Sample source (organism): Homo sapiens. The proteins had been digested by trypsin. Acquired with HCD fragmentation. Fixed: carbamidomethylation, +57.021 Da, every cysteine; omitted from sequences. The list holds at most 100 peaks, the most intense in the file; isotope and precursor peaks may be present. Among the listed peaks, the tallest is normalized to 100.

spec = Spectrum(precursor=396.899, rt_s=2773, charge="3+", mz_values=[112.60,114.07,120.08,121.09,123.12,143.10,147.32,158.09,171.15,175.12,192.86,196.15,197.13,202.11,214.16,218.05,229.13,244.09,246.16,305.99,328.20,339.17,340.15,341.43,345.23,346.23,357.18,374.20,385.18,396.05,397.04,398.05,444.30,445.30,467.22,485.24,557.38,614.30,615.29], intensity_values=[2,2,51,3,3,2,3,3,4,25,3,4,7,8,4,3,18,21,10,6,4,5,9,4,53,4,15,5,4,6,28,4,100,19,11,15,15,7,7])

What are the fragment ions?
175.12: y1
246.16: y2
345.23: y3
444.30: y4
557.38: y5
357.18: b3
485.24: b4
158.09: y1-NH3
229.13: y2-NH3
328.20: y3-NH3
339.17: b3-H2O
340.15: b3-NH3
467.22: b4-H2O
614.30: b5-H2O
214.16: a2
244.09: internal DQ
120.08: imm. F
121.09: imm. F iso1
346.23: y3 iso1
445.30: y4 iso1

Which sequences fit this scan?
QIDQFLVVAR, 0.99

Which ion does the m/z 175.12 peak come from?
At m/z 175.12: y1, corresponding to the last residue (R), charge 1+.

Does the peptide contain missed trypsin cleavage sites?
There are none.

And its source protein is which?
Metastasis-associated protein MTA1 (MTA1, Q13330), residues 209 to 218; the same sequence is also encoded elsewhere (other genes: 2).